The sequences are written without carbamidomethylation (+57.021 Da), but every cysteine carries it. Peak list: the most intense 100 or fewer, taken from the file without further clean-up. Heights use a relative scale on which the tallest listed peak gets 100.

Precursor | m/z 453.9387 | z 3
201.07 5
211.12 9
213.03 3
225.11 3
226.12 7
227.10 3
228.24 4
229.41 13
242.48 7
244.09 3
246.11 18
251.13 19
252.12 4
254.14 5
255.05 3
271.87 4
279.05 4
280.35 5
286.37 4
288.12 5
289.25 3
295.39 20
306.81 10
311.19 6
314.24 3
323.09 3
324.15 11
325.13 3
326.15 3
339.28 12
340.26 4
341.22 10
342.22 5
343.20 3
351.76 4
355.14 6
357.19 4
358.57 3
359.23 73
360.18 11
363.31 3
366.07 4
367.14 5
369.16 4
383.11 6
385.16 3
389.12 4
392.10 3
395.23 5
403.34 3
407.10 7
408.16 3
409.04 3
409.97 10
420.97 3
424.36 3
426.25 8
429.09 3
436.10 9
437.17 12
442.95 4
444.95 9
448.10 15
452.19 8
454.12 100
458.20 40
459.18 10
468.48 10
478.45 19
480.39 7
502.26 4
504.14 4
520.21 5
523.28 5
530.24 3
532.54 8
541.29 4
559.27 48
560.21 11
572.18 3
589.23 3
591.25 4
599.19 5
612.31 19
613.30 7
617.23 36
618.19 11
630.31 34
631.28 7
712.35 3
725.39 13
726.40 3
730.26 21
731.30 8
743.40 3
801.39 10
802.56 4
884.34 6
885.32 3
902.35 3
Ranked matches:
  DYKPILATVIAR [secure]
Modified residues: none
Calculated mass: 1358.7922 Da
Precursor mass error: +1.5 ppm
Bonds covered: 9 of 11
Protein: Cell shape-determining protein MreC (mreC, Q01466)
Measured neutral mass: 1358.794 Da
Ions assigned: 246.11 (y2), 279.05 (b2), 359.23 (y3), 360.18 (y3 iso1), 389.12 (b3-H2O), 407.10 (b3), 448.10 (precursor-H2O 3+), 458.20 (y4), 459.18 (y4 iso1), 504.14 (b4), 559.27 (y5), 560.21 (y5 iso1), 599.19 (b5-H2O), 612.31 (y6-H2O), 617.23 (b5), 618.19 (b5 iso1), 630.31 (y6), 631.28 (y6 iso1), 725.39 (y7-H2O), 730.26 (b6), 731.30 (b6 iso1), 743.40 (y7), 801.39 (b7), 802.56 (b7 iso1), 902.35 (b8)

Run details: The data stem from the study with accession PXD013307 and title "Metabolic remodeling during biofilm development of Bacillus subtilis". The material is from Bacillus subtilis subsp. subtilis NCIB 3610 = ATCC 6051 = DSM 10. The sample: strain: NCIB 3610; material: pellicle biofilm cells; time: 28 h. The enzyme used for digestion was trypsin. The experiment used HCD for fragmentation. Low-resolution MS/MS; allow 0.5 m/z on fragment masses.